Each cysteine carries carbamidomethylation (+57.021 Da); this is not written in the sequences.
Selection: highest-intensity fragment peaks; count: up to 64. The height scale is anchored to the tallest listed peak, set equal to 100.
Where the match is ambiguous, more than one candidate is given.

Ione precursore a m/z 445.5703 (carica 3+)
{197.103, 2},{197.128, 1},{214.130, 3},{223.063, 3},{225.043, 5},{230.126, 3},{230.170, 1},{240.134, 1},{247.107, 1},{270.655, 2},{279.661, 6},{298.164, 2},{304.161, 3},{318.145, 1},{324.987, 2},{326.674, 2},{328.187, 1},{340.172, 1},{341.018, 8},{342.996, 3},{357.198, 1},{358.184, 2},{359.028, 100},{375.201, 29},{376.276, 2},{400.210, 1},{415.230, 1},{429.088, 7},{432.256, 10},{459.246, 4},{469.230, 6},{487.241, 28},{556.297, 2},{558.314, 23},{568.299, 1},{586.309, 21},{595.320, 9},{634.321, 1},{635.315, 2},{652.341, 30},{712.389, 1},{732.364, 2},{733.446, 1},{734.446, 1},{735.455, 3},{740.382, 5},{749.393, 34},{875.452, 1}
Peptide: GRWSVPGYKER
Match probability: 99%
Modifications: none | Calculated monoisotopic mass: 1333.6891 Da | Explained intensity: 58% | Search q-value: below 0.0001 | From protein: ATP synthase subunit d, mitochondrial (CTHT_0014470, G0S1Q8) | Organism: Chaetomium thermophilum | Stretches of unproven order: G1-R2, E10-R11
Explained peaks:
749.39 y6
652.34 y5
375.20 y6(2+)
487.24 b4
558.31 a5
586.31 b5
432.26 y3
595.32 y4
469.23 b4-H2O
740.38 b7
459.25 y8-H2O(2+)
214.13 b2
304.16 y2
197.10 b2-NH3
326.67 y5(2+)
732.36 y6-NH3
635.32 y5-NH3
298.16 y4(2+)
568.30 b5-H2O
400.21 b3
318.15 int(PGY)
415.23 y3-NH3
712.39 a7
197.13 int(VP)

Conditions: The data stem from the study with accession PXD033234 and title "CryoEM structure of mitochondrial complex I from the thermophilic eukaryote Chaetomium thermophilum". Sample source (organism): Thermochaetoides thermophila. The sample: material: purified mitochondrial complex I. Digest: trypsin. MS instrument: Orbitrap Fusion Lumos | fragmentation: HCD.